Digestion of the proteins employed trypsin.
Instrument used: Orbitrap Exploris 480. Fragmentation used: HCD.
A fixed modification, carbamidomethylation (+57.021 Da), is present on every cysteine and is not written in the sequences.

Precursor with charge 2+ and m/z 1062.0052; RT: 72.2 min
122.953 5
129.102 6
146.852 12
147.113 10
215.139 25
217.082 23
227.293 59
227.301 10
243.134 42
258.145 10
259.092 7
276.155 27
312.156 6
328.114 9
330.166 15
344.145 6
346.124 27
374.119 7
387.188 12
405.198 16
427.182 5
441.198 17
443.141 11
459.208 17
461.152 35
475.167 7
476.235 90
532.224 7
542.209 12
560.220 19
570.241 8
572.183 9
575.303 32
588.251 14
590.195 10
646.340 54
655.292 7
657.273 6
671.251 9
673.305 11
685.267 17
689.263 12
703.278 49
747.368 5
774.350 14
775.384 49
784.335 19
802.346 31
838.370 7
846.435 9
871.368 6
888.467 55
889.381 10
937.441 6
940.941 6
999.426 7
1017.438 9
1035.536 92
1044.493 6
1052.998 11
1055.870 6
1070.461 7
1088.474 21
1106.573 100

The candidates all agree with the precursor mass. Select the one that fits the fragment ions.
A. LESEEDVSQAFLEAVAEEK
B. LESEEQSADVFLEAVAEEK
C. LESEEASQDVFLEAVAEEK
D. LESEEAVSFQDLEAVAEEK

Answer: A
A count of matched b and y ions gives 20 for A, 15 for B, 15 for C and 13 for D.

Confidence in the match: very high
Labelled peaks:
1106.573 y10
1035.536 y9
476.235 y4
888.467 y8
646.340 y6
703.278 b6
775.384 y7
243.134 b2
461.152 int(SEED)
575.303 y5
802.346 b7
276.155 y2
346.124 int(ESE)
215.139 a2
217.082 int(ES)
1088.474 b10
784.335 b7-H2O
685.267 b6-H2O
459.208 b4
441.198 b4-H2O
405.198 y3
330.166 b3
774.350 a7
588.251 b5
387.188 y3-H2O
1052.998 prec-H2O++
258.145 y2-H2O
889.381 b8
147.113 y1
1017.438 b9
328.114 int(ESE-H2O)
570.241 b5-H2O
1070.461 b10-H2O
259.092 int(EE)
374.119 int(EED)
475.167 int(ESEE)
999.426 b9-H2O
940.941 y17++
312.156 b3-H2O
871.368 b8-H2O
129.102 y1-H2O
344.145 int(EDV)